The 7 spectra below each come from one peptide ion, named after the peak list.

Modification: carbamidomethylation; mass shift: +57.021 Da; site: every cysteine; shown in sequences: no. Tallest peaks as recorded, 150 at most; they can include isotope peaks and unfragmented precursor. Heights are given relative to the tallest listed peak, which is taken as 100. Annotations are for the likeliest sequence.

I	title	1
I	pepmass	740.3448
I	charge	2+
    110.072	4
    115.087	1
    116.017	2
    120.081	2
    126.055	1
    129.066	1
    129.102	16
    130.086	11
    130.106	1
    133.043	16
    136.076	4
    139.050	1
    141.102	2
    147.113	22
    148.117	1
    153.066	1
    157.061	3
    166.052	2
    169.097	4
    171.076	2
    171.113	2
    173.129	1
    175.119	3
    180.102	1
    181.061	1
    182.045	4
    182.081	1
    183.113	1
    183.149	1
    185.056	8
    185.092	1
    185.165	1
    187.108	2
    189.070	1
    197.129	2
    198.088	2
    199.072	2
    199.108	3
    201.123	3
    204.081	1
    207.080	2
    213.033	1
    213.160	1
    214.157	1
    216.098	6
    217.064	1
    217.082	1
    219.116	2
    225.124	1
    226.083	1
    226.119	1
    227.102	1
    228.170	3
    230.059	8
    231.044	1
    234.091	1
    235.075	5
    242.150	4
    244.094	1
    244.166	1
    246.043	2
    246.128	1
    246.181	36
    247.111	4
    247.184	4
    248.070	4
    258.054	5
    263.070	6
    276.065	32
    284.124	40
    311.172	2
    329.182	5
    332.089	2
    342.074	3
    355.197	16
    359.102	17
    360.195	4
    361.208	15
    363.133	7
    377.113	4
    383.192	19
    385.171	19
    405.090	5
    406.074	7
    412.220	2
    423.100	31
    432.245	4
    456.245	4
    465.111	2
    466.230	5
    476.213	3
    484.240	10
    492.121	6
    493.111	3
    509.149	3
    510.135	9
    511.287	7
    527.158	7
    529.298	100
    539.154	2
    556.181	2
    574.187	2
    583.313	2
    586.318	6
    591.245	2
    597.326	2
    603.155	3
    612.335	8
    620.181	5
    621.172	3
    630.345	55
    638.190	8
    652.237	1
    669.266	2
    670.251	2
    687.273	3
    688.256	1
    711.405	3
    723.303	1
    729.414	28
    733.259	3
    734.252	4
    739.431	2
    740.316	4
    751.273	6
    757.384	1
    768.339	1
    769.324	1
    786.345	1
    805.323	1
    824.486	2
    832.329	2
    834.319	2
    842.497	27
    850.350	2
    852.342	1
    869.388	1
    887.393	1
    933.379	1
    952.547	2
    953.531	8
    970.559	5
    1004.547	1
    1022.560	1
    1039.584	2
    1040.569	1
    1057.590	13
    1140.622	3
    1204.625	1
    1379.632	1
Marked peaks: 129.102 is y1-18 | 130.086 is y1-17 | 130.106 is y1-18 13C | 133.043 is a1 | 141.102 is PA-28 internal | 147.113 is y1 | 148.117 is y1 13C | 169.097 is PA internal | 171.113 is TP-28 internal | 173.129 is VT-28 internal | 183.113 is VT-18 internal | 185.165 is LV-28 internal | 198.088 is SQ-18 internal | 199.108 is TP internal | 201.123 is VT internal | 207.080 is M[+15.9949]S-28 internal | 213.160 is LV internal | 214.157 is QL-28 internal | 216.098 is SQ internal | 217.064 is M[+15.9949]S-18 internal | 228.170 is y2-18 | 235.075 is M[+15.9949]S internal | 242.150 is QL internal | 246.181 is y2 | 247.184 is y2 13C | 248.070 is a2 | 258.054 is b2-18 | 263.070 is DM[+15.9949] internal | 276.065 is b2 | 284.124 is PAD internal | 311.172 is SQL-18 internal | 329.182 is SQL internal | 359.102 is b3-64 | 361.208 is y3 | 363.133 is M[+15.9949]SQ internal | 383.192 is PADV internal | 385.171 is TPAD internal | 405.090 is b3-18 | 423.100 is b3 | 432.245 is y4 | 476.213 is M[+15.9949]SQL internal | 492.121 is b4-18 | 510.135 is b4 | 511.287 is y5-18 | 529.298 is y5 | 612.335 is y6-18 | 620.181 is b5-18 | 630.345 is y6 | 638.190 is b5 | 687.273 is b6-64 | 711.405 is y7-18 | 729.414 is y7 | 733.259 is b6-18 | 734.252 is b6-17 | 751.273 is b6 | 786.345 is b7-64 | 824.486 is y8-18 | 832.329 is b7-18 | 842.497 is y8 | 850.350 is b7 | 887.393 is b8-64 | 933.379 is b8-18 | 952.547 is y9-18 | 953.531 is y9-17 | 970.559 is y9 | 1039.584 is y10-18 | 1040.569 is y10-17 | 1057.590 is y10 | 1140.622 is y11-64 | 1204.625 is y11
Peptide matches:
* CDM[+15.9949]SQLVTPADVK, firm, 99%

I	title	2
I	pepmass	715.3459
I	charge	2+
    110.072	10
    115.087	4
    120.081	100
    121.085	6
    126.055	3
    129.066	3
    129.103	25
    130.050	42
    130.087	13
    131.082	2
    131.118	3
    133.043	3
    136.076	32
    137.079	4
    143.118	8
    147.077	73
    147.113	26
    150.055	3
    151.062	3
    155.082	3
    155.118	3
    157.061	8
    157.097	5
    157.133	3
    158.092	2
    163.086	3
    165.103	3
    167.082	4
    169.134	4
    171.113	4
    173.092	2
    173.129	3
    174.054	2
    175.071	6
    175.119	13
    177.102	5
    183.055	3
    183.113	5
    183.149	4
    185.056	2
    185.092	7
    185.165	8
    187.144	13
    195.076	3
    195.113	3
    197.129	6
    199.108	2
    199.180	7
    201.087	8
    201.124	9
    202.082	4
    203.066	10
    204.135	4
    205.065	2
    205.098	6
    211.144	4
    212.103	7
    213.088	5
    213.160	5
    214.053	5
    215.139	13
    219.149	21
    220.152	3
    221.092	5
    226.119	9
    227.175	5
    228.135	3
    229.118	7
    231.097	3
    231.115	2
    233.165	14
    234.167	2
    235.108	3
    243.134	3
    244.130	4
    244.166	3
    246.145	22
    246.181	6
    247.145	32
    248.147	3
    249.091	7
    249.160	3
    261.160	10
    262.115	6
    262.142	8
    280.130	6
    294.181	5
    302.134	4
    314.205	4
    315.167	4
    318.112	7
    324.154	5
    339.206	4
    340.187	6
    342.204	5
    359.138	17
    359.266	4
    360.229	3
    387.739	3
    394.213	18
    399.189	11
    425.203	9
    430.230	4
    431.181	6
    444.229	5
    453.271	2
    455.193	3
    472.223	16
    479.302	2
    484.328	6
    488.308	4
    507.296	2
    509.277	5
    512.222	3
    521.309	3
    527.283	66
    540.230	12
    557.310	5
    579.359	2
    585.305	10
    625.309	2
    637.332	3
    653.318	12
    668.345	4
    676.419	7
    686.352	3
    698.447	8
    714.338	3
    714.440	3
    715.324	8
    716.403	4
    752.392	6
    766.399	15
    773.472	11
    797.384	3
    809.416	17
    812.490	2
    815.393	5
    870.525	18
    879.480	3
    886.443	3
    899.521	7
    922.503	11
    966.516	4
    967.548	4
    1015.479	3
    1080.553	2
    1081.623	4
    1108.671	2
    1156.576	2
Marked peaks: 120.081 is imm. F | 121.085 is imm. F 13C | 129.103 is y1-18 | 130.087 is y1-17 | 136.076 is imm. Y | 137.079 is imm. Y 13C | 147.113 is y1 | 175.071 is a2 | 185.056 is b2-18 | 203.066 is b2 | 244.130 is y2-18 | 262.142 is y2 | 314.205 is SIL internal | 315.167 is NSI internal | 342.204 is LLD internal | 425.203 is y3 | 540.230 is y4 | 653.318 is y5 | 766.399 is y6 | 879.480 is y7 | 966.516 is y8 | 1080.553 is y9
Peptide matches:
* SDFNSILLDYDK, firm, 99%

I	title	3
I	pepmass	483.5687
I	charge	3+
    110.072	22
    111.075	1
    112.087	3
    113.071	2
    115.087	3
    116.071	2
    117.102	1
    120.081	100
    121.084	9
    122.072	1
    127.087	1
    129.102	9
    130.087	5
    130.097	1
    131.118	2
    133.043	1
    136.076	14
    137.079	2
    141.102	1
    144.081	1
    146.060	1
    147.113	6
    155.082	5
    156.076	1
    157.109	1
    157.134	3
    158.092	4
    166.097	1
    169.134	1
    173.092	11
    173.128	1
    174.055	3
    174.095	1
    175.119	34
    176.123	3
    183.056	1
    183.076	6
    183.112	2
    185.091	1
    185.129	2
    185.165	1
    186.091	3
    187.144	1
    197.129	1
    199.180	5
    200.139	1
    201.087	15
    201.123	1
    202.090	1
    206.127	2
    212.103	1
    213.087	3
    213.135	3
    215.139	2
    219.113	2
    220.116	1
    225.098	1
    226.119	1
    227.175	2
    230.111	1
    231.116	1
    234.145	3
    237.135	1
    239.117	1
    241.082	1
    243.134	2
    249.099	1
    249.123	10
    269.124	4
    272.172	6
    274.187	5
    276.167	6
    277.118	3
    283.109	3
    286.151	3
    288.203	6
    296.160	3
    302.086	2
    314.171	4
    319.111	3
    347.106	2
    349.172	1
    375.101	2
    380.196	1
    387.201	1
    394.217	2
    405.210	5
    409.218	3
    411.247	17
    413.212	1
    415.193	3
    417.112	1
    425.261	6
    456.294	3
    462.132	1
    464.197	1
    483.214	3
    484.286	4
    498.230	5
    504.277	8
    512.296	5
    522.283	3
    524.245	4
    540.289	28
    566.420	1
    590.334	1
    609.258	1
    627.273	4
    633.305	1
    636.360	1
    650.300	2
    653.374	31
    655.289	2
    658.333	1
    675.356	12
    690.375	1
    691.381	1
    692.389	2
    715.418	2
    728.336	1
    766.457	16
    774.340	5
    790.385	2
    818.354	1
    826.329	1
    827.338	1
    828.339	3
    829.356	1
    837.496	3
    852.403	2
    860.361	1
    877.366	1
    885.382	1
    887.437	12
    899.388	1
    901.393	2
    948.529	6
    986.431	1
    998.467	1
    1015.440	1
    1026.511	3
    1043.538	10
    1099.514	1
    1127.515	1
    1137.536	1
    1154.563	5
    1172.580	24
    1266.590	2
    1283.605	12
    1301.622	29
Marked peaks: 110.072 is imm. H | 111.075 is imm. H 13C | 112.087 is imm. R-17 | 120.081 is imm. F | 121.084 is imm. F 13C | 136.076 is imm. Y | 137.079 is imm. Y 13C | 157.109 is y1-18 | 158.092 is y1-17 | 175.119 is y1 | 176.123 is y1 13C | 185.091 is PD-28 internal | 213.087 is PD internal | 213.135 is y3^2+ | 225.098 is SH internal | 249.123 is a2 | 277.118 is b2 | 286.151 is ER internal | 288.203 is y2 | 415.193 is EER internal | 425.261 is y3 | 498.230 is ERPD internal | 512.296 is y4 | 658.333 is y5-17 | 675.356 is y5 | 774.340 is b6 | 790.385 is y6 | 887.437 is y7 | 1026.511 is y8-17 | 1043.538 is y8 | 1154.563 is y9-18 | 1172.580 is y9 | 1283.605 is y10-18 | 1301.622 is y10
Peptide matches:
* FEERPDYSHLR, firm, 99%

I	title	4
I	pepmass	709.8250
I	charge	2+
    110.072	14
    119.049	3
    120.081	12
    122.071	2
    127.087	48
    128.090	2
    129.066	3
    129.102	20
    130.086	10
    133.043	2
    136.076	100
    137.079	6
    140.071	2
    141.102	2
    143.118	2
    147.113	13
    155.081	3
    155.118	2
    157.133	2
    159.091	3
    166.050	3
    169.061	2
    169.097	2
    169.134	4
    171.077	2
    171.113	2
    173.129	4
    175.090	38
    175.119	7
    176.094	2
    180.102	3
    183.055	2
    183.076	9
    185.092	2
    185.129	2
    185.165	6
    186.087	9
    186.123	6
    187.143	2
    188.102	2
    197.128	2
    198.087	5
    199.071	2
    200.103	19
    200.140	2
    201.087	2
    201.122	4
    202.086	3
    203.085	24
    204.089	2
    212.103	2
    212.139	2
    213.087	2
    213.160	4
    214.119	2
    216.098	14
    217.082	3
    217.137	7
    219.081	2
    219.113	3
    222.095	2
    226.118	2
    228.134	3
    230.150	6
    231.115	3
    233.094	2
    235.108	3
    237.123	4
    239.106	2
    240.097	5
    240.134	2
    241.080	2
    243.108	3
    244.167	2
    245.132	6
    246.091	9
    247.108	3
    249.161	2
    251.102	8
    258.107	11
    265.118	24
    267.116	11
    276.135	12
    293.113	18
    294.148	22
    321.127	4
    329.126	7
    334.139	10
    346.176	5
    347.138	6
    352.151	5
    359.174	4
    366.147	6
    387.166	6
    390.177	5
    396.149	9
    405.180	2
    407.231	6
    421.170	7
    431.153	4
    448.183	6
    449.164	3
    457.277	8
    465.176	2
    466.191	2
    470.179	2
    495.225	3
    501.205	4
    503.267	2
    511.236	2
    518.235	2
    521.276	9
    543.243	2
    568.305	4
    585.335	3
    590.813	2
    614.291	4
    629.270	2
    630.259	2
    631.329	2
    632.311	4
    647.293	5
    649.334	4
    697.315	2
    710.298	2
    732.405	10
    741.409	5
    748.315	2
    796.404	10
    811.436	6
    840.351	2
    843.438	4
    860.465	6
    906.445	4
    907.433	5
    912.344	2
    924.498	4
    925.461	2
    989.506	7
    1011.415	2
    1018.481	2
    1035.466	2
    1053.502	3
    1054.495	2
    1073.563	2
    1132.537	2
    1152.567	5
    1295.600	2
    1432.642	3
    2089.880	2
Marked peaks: 120.081 is imm. F | 129.102 is y1-18 | 130.086 is y1-17 | 136.076 is imm. Y | 137.079 is imm. Y 13C | 147.113 is y1 | 175.090 is a2 | 176.094 is a2 13C | 203.085 is b2 | 204.089 is b2 13C | 230.150 is y2-64 | 276.135 is y2-18 | 294.148 is y2 | 366.147 is b3 | 387.166 is EQF-18 internal | 390.177 is FQN internal | 405.180 is EQF internal | 407.231 is y3 | 421.170 is YEQ internal | 457.277 is y4-64 | 503.267 is y4-18 | 518.235 is QFQN internal | 521.276 is y4 | 585.335 is y5-64 | 632.311 is y5-17 | 649.334 is y5 | 732.405 is y6-64 | 796.404 is y6 | 860.465 is y7-64 | 907.433 is y7-17 | 989.506 is y8-64 | 1053.502 is y8 | 1152.567 is y9-64
Peptide matches:
* AMYEQFQNIM[+15.9949]K, firm, 99%

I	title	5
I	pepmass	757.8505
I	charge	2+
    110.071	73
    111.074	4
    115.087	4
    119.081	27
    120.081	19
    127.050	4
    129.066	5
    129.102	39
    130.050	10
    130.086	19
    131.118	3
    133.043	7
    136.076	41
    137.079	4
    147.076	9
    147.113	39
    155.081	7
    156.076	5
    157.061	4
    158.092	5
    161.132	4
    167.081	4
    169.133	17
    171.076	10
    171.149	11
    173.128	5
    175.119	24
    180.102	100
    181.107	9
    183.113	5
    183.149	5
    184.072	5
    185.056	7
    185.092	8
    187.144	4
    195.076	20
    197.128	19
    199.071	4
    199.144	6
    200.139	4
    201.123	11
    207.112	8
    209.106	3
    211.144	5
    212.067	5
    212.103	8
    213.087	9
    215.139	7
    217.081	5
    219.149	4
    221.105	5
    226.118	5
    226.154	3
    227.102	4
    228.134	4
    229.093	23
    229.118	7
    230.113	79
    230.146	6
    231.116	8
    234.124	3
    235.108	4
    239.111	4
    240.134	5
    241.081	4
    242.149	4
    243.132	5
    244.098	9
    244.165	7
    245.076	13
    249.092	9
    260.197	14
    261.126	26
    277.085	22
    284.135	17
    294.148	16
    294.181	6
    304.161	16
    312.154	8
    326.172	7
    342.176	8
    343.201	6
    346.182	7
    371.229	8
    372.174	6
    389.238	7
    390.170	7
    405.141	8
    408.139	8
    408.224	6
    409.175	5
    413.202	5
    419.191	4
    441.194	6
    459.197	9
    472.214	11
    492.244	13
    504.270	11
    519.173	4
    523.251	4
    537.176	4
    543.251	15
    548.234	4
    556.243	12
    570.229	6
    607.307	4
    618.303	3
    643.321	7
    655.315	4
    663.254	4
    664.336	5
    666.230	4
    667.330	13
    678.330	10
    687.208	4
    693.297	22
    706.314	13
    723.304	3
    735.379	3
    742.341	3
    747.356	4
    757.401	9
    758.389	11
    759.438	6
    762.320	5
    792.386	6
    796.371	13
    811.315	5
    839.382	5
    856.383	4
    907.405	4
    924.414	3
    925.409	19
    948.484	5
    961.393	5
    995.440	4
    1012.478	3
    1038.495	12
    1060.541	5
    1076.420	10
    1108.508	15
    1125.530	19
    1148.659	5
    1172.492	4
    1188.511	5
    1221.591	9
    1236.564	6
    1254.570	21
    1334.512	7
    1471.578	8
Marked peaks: 120.081 is imm. F | 129.102 is y1-18 | 130.086 is y1-17 | 133.043 is imm. C(cam) | 147.113 is y1 | 212.103 is b2-18 | 213.087 is b2-17 | 230.113 is b2 | 231.116 is b2 13C | 294.148 is y2 | 326.172 is b3-17 | 343.201 is b3 | 409.175 is y3 | 492.244 is y4-64 | 556.243 is y4 | 655.315 is y5 | 742.341 is y6 | 792.386 is y7-64 | 856.383 is y7 | 995.440 is y9-17 | 1012.478 is y9 | 1108.508 is y10-64 | 1221.591 is y11-64
Peptide matches:
* TQICGVNSVFDM[+15.9949]K, good, 90%

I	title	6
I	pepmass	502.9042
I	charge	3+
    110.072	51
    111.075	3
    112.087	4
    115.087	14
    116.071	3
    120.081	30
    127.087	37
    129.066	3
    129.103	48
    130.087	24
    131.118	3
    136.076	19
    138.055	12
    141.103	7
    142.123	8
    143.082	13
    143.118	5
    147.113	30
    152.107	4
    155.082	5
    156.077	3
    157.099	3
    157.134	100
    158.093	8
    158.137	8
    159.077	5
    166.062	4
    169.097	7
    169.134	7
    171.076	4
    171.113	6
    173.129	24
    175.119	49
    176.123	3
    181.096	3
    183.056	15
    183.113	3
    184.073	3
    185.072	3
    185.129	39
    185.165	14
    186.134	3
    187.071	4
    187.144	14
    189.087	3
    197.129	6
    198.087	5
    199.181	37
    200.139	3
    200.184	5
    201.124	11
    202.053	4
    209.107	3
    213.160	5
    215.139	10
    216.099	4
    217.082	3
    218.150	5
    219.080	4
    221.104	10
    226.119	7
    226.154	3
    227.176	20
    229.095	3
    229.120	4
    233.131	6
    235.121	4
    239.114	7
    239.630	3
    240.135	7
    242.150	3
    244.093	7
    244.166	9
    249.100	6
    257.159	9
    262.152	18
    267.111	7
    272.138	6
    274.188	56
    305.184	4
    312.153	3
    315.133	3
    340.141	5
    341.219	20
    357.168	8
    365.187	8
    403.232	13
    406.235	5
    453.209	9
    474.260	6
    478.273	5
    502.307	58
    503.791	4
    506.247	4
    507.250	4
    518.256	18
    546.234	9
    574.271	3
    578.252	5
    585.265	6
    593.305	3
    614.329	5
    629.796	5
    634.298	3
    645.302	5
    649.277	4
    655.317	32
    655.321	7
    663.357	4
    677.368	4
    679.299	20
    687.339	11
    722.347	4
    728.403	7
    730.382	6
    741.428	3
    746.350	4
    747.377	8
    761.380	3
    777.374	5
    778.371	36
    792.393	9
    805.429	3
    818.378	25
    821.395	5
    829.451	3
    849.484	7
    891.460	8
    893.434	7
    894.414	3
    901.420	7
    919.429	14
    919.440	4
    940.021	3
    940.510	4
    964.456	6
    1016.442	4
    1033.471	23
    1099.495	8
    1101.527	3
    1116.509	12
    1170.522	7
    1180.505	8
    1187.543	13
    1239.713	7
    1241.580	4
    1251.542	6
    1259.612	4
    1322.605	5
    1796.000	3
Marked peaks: 110.072 is imm. H | 111.075 is imm. H 13C | 112.087 is imm. R-17 | 136.076 is imm. Y | 157.134 is a2 | 158.093 is y1-17 | 158.137 is a2 13C | 175.119 is y1 | 176.123 is y1 13C | 185.129 is b2 | 186.134 is b2 13C | 257.159 is y2-17 | 274.188 is y2 | 403.232 is y3 | 518.256 is y4 | 655.317 is y5 | 818.378 is y6 | 901.420 is y7-18 | 919.429 is y7 | 1016.442 is y8-17 | 1033.471 is y8 | 1116.509 is y9-64 | 1180.505 is y9 | 1187.543 is y10-64 | 1251.542 is y10
Peptide matches:
* ALAAM[+15.9949]NTYHDEVR, firm, 99%

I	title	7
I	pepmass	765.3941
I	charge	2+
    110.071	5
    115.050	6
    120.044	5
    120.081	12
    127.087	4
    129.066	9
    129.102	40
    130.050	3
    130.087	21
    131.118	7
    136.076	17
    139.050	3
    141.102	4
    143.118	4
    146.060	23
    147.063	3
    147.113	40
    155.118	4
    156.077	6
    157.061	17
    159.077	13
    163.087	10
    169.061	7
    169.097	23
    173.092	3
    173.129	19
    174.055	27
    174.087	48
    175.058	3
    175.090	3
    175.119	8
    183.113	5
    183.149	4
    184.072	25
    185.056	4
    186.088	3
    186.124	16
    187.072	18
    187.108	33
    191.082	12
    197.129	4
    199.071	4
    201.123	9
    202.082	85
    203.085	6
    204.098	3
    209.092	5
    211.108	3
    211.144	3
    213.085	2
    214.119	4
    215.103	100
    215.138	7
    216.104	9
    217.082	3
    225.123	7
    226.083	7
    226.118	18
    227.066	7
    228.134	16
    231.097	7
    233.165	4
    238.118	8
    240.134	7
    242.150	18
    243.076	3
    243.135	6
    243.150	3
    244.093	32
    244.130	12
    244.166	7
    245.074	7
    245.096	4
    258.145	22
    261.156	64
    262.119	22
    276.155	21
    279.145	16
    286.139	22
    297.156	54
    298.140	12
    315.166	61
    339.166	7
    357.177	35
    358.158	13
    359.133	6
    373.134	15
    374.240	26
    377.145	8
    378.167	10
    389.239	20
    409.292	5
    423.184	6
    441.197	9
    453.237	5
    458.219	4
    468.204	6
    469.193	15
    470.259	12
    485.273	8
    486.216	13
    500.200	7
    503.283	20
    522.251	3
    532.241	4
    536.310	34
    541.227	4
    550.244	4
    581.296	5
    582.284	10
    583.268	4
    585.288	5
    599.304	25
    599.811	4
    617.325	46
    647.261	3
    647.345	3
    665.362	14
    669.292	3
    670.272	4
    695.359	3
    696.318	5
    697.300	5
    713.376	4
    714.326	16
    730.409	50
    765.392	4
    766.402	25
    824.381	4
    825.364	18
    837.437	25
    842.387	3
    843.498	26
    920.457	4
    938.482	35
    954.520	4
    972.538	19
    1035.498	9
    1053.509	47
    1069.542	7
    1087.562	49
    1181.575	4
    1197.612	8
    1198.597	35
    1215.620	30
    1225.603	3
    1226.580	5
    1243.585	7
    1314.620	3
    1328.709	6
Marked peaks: 129.102 is y1-18 | 130.087 is y1-17 | 147.113 is y1 | 173.129 is SI-28 internal | 174.087 is a2 | 175.090 is a2 13C | 183.113 is SI-18 internal | 184.072 is b2-18 | 185.056 is b2-17 | 201.123 is SI internal | 202.082 is b2 | 203.085 is b2 13C | 215.138 is EI-28 internal | 225.123 is EI-18 internal | 228.134 is LN internal | 242.150 is IQ internal | 243.135 is EI internal | 244.093 is QD internal | 244.130 is y2-17 | 261.156 is y2 | 297.156 is b3-18 | 298.140 is b3-17 | 315.166 is b3 | 357.177 is IQD internal | 358.158 is DEI internal | 373.134 is QDE internal | 374.240 is y3 | 470.259 is EILN internal | 485.273 is y4-18 | 486.216 is IQDE internal | 503.283 is y4 | 541.227 is b5-17 | 617.325 is y5 | 670.272 is b6-17 | 713.376 is y6-17 | 730.409 is y6 | 765.392 is precursor^2+ | 843.498 is y7 | 954.520 is y8-18 | 972.538 is y8 | 1087.562 is y9 | 1197.612 is y10-18 | 1198.597 is y10-17 | 1215.620 is y10 | 1328.709 is y11
Peptide matches:
* NSIQDEILNEINK, firm, 99%

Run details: The study's record names Spodoptera frugiperda and Trichoplusia ni. The digesting enzyme was trypsin. Note that fragments of known charge are reported as if singly charged.